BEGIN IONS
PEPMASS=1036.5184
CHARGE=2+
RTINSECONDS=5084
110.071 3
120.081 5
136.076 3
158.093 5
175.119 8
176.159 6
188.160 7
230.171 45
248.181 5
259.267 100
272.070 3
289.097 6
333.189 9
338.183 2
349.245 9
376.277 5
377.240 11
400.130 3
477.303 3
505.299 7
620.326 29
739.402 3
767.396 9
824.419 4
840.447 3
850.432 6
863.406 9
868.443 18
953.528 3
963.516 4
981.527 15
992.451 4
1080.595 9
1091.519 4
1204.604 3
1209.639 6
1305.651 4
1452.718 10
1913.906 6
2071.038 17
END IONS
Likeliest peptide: (tmt)-FQDFTLVEC(cam)QLETGR [99%]
Chemical formula: C88[13C]4H143N22[15N]O29S
Calculated monoisotopic mass: 2071.0247 Da
Matched intensity: 60%
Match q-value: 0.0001
Species: Bacillus subtilis
Order taken from the database: C9-E12, T13-G14
Annotated peaks:
cleaved tag 230.17
b3 620.33
b5 868.44
b6 981.53
b1 377.24
y12 1452.72
a1 349.25
y3 333.19
b4 767.40
b7 1080.60
y7 863.41
y1 175.12
b2 505.30
b5-H2O 850.43
C(cam)Q internal 289.10
b8 1209.64
imm F 120.08
y1-NH3 158.09
y11 1305.65
y8 992.45
b6-H2O 963.52
y9 1091.52
y10 1204.60
a5 840.45
a6 953.53
a2 477.30
a4 739.40

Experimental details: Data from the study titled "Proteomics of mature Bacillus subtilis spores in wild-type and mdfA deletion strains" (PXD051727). organism=Bacillus subtilis PY79. The sample: strain: PY79; material: mature spores; extract: high pH reversed-phase peptide fraction; fraction: 4. The protease used was trypsin. These spectra were measured on Orbitrap Fusion.